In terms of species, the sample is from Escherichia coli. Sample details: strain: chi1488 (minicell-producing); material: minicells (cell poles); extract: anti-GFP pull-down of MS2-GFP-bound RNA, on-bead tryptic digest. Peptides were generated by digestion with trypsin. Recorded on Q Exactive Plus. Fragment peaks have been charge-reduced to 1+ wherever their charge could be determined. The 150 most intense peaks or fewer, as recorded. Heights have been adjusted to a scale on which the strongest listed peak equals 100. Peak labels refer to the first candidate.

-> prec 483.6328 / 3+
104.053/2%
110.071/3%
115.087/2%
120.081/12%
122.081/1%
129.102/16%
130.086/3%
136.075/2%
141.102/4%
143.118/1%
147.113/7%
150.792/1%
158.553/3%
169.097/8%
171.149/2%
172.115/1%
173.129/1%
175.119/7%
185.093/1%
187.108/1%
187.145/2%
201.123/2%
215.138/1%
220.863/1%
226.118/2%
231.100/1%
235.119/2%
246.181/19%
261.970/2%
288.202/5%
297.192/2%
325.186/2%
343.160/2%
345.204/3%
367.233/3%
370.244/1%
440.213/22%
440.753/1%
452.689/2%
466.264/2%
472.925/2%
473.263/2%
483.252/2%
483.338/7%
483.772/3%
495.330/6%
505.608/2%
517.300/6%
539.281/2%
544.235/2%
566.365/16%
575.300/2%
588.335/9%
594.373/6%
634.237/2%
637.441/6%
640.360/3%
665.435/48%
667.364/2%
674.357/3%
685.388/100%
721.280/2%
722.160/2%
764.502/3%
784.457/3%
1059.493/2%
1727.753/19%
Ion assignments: 147.113 -> y1 +K, 246.181 -> y2 +V, 517.300 -> y5 +GVD, 588.335 -> y6 +A, 685.388 -> y7 +P, 784.457 -> y8 +V, 370.244 -> b4, 566.365 -> b6 +PV, 665.435 -> b7 +V, 764.502 -> b8 +V, 129.102 -> y1-H2O, 130.086 -> y1-NH3, 141.102 -> b3-H2O^2, 143.118 -> a2, 637.441 -> a7, 169.097 -> int. AP, 226.118 -> int. PAG, 297.192 -> int. KAP, 325.186 -> int. VPAG, 343.160 -> int. AGVD, 367.233 -> int. APVV, 440.213 -> int. PAGVD, 539.281 -> int. PAGVDV
Proposed peptide: VAKAPVVVPAGVDVK (99%)
Mods: none; Precursor mass error: +0.2 ppm; Matched intensity: 68%; Bonds covered: 8 of 14; From protein: Large ribosomal subunit protein uL6 (rplF, P0AG57); Position in protein: 4-18; Organism: Escherichia coli; Neutral mass: 1447.877 Da; Stretches of unproven order: V1-A4, P5-V6, G11-D13